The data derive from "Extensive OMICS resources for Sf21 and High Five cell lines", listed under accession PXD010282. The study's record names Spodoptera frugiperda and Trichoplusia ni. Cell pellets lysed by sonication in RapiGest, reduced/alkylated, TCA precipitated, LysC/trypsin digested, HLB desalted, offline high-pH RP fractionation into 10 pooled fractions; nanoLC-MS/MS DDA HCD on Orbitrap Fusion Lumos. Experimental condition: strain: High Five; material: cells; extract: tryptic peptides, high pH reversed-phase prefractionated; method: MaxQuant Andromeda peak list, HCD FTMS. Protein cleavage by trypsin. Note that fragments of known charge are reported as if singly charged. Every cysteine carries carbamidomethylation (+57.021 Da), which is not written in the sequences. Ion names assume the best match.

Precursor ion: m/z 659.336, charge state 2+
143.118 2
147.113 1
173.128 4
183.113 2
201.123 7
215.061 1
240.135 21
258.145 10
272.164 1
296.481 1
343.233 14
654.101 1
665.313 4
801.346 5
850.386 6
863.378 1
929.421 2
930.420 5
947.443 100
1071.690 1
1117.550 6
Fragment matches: y1 +K = 147.113, y6 = 665.313, y8 +GQ = 850.386, y9 +P = 947.443, y11 +GL = 1117.550, b2 +VT = 201.123, b3 +G = 258.145, y9-NH3 = 930.420, b2-H2O = 183.113, b3-H2O = 240.135, a2 = 173.128
Best hit: VTGLPGQNTTSDK
Match probability: 99%
Modifications: none; Elemental formula: C54H92N16O22; Monoisotopic mass: 1316.6572 Da; Explained intensity: 85%; Bonds covered: 6 of 12; Protein: RNA-binding protein NOB1 (LOC113493801, A0A7E5VH95); Protein's organism: Trichoplusia ni; Residues whose order the peaks leave open: V1-T2, G6-Q7, N8-D12